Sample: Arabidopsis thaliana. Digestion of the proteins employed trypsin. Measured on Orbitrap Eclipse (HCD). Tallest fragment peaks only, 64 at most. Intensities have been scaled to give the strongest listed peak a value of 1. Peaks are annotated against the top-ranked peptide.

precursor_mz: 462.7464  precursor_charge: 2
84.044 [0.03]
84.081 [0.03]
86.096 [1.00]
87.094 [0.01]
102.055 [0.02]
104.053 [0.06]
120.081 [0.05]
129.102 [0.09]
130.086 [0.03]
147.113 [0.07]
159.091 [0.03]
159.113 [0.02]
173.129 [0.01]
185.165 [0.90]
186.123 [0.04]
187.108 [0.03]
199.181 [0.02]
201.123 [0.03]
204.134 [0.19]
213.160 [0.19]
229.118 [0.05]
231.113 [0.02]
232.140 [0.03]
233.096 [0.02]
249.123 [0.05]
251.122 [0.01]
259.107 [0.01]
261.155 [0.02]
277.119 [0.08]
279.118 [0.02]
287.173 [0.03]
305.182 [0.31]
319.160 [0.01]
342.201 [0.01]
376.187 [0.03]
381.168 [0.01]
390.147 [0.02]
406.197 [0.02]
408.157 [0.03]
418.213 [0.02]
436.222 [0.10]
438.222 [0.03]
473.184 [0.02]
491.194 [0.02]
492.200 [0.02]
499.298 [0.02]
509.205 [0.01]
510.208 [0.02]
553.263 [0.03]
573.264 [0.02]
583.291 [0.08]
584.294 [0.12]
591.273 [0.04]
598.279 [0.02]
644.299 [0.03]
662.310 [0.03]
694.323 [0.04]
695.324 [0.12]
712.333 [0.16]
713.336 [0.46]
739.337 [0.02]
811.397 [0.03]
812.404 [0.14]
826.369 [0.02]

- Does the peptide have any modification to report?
  Nope.

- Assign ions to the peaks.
  147.113 [y1 +K]; 204.134 [y2 +G]; 305.182 [y3 +T]; 436.222 [y4 +M]; 583.291 [y5 +F]; 712.333 [y6 +E]; 811.397 [y7 +V]; 213.160 [b2 +LV]; 342.201 [b3 +E]; 129.102 [y1-H2O]; 130.086 [y1-NH3]; 186.123 [y2-H2O]; 187.108 [y2-NH3]; 287.173 [y3-H2O]; 418.213 [y4-H2O]; 694.323 [y6-H2O]; 185.165 [a2]; 201.123 [internal-VE-CO]; 229.118 [internal-VE]; 233.096 [internal-MT]; 249.123 [internal-EF-CO]; 251.122 [internal-FM-CO]; 259.107 [internal-EF-H2O]; 277.119 [internal-EF]; 279.118 [internal-FM]; 376.187 [internal-VEF]; 390.147 [internal-EFM-H2O]; 408.157 [internal-EFM]; 509.205 [internal-EFMT]; 84.044 [immonium E-H2O]; 84.081 [immonium K-NH3]; 86.096 [immonium L/I]; 102.055 [immonium E]; 104.053 [immonium M]; 120.081 [immonium F]

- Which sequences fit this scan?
  LVEFMTGK - 99%
Probably mixed in: VSWFSDGK/2 at m/z 463.22, with 319.160 [y3]; 553.263 [y5]; 739.337 [y6]; 826.369 [y7]